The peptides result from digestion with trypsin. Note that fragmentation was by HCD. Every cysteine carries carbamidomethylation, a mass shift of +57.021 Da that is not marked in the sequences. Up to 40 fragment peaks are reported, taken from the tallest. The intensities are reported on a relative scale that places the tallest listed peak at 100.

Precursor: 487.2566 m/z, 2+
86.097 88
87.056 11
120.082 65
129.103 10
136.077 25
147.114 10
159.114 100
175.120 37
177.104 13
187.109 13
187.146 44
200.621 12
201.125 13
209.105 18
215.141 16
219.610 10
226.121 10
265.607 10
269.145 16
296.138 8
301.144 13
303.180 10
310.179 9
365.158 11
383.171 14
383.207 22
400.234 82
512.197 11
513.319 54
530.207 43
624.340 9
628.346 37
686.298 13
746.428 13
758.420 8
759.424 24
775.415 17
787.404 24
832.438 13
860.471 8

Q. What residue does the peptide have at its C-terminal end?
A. The residue is lysine (K).

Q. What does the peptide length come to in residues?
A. It has 8 residues.

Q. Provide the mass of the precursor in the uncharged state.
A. (m/z − 1.00728) × 2 = 972.499 Da.

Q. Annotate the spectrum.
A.
- 86.097: immonium L/I
- 87.056: immonium N
- 129.103: y1-H2O
- 136.077: immonium Y
- 147.114: y1
- 159.114: a2
- 187.109: b2
- 310.179: y2
- 624.340: y5
- 787.404: y6

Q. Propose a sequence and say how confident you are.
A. SVYSNLYK [fairly confident, 95%]

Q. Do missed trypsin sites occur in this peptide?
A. No missed cleavages.

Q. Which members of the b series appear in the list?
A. b2.

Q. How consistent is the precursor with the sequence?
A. Using the theoretical m/z of 487.2531, one obtains an error of +7.2 ppm.

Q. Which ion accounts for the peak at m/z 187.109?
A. m/z 187.109 is assigned as b2, that is, the first 2 residues (SV), charge 1+.